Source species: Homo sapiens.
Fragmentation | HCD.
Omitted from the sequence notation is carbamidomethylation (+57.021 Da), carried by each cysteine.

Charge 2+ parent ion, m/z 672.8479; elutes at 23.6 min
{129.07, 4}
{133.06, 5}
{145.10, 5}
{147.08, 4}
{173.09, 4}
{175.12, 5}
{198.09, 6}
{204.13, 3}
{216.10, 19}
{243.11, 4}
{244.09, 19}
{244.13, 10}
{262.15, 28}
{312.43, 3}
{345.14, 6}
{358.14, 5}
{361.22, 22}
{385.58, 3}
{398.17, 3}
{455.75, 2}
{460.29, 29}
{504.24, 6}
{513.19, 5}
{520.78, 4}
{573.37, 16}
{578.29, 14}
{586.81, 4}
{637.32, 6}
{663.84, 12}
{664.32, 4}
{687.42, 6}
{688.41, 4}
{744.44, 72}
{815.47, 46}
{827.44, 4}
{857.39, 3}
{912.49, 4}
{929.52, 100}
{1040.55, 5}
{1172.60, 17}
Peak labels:
y1: 175.12
y2: 262.15
y3: 361.22
y4: 460.29
y5: 573.37
y6: 687.42
y7: 744.44
y8: 815.47
y9: 929.52
y11: 1172.60
y11++: 586.81
y12++: 637.32
b2: 173.09
y9-NH3: 912.49
y10-NH3: 1040.55
y10-NH3++: 520.78
y11-NH3++: 578.29
b4-H2O: 398.17
b5-NH3: 513.19
a2: 145.10
prec-H2O++: 663.84
AG internal: 129.07
N[+0.9840]Q-CO internal: 216.10
QN internal: 243.11
N[+0.9840]Q internal: 244.09
TN[+0.9840]Q internal: 345.14
N[+0.9840]QN internal: 358.14
Proposed peptides:
- ATN[+0.9840]QNAGNIVVSR: 0.90
- ATNQ[+0.9840]NAGNIVVSR: 0.10
Modified residues: deamidation on N3
Chemical formula: C54H93N19O21
Calculated monoisotopic mass: 1343.6793 Da
Mass error: +1.4 ppm
Matched intensity: 89%